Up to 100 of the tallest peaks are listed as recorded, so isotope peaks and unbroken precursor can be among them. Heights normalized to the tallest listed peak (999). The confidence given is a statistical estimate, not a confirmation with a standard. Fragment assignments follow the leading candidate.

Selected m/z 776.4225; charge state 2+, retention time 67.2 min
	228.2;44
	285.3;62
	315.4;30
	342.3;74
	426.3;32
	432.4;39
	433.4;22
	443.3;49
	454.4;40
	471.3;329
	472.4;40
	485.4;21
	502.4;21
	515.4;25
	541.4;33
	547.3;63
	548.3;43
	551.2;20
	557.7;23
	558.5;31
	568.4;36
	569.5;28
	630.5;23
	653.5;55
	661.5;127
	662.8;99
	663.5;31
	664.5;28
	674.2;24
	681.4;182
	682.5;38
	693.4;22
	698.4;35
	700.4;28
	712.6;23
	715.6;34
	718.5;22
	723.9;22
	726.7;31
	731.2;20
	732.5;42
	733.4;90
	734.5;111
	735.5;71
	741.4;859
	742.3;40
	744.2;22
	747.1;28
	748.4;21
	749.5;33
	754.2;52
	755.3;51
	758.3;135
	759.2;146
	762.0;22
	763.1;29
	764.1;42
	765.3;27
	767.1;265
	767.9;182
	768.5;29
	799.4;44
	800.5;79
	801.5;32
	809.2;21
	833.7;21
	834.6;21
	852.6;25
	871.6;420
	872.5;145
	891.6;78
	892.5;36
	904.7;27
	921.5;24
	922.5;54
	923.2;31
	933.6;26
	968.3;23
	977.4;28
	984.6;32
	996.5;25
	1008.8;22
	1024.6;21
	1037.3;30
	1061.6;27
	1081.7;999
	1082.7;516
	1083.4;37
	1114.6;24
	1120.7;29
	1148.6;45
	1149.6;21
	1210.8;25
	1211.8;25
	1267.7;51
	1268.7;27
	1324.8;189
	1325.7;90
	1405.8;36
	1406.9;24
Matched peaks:
* 285.3 = b3
* 342.3 = b4
* 432.4 = y4
* 443.3 = a5
* 471.3 = b5
* 472.4 = b5 isotope
* 568.4 = b6
* 661.5 = y6
* 662.8 = y13²⁺
* 681.4 = b7
* 682.5 = b7 isotope
* 871.6 = y8
* 872.5 = y8 isotope
* 891.6 = b9
* 892.5 = b9 isotope
* 984.6 = y9
* 1081.7 = y10
* 1082.7 = y10 isotope
* 1120.7 = b11
* 1210.8 = y11
* 1267.7 = y12
* 1268.7 = y12 isotope
* 1324.8 = y13
* 1325.7 = y13 isotope
* 1405.8 = b14
* 1406.9 = b14 isotope
Best match: [Carbamidomethyl]-VAGGEPLPITQGEVK
Match confidence: 0.70

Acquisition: Sample source (organism): Magallana gigas. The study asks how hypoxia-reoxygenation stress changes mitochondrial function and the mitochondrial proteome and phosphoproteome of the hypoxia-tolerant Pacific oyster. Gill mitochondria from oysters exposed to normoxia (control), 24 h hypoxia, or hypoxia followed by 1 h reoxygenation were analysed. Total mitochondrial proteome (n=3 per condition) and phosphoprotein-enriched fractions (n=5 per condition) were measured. Recorded for this sample: material: gill mitochondria; extract: phosphoprotein-enriched mitochondrial proteins. Peptides were generated by digestion with trypsin. Fragmentation used: CID. MS2 resolution: low (0.5 m/z tolerance).